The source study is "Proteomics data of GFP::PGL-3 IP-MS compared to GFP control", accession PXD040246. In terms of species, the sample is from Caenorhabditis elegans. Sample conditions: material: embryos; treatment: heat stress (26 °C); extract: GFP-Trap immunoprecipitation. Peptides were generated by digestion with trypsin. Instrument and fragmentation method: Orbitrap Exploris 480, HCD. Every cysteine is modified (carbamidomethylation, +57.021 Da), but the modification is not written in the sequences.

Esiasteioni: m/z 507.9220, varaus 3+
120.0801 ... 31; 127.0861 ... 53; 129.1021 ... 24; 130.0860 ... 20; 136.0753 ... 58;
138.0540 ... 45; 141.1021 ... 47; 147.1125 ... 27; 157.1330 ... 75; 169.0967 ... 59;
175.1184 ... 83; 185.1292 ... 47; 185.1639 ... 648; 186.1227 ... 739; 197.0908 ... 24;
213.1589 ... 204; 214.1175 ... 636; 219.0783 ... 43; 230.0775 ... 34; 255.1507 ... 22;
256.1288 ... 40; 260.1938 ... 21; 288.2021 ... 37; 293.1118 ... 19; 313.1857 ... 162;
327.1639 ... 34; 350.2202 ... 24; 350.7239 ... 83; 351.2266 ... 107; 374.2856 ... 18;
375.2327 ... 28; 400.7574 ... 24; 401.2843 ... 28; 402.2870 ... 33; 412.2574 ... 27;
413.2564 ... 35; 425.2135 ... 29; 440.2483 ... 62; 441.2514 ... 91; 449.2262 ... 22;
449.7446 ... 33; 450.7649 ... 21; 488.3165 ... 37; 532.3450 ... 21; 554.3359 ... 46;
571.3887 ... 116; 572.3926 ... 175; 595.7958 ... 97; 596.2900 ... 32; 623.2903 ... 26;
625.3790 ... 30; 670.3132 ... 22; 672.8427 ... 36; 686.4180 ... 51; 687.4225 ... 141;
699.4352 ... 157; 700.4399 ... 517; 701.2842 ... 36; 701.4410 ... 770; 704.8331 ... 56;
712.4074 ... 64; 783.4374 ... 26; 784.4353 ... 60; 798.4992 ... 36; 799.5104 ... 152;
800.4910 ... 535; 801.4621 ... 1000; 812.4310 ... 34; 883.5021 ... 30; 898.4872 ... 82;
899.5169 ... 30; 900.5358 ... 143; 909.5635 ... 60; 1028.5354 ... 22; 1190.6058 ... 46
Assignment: IAM[Oxidation]YEWSHLTVR
Match confidence: 90%
Elemental formula: C69H104N18O19S
Calculated mass: 1520.7446 Da
Error: -0.3 ppm
Bond coverage: 9 of 11
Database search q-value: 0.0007
Organism: Caenorhabditis elegans
Residues the ladder does not order: Y4-E5, T10-V11
Marked peaks: Y immonium (136.0753), a2 (157.1330), y1 (175.1184), b2 (185.1292), y3 (375.2327), y7²⁺ (449.7446), y4 (488.3165), y9²⁺ (595.7958), y5 (625.3790), y11²⁺ (704.8331), y6 (712.4074), y7 (898.4872), y9 (1190.6058)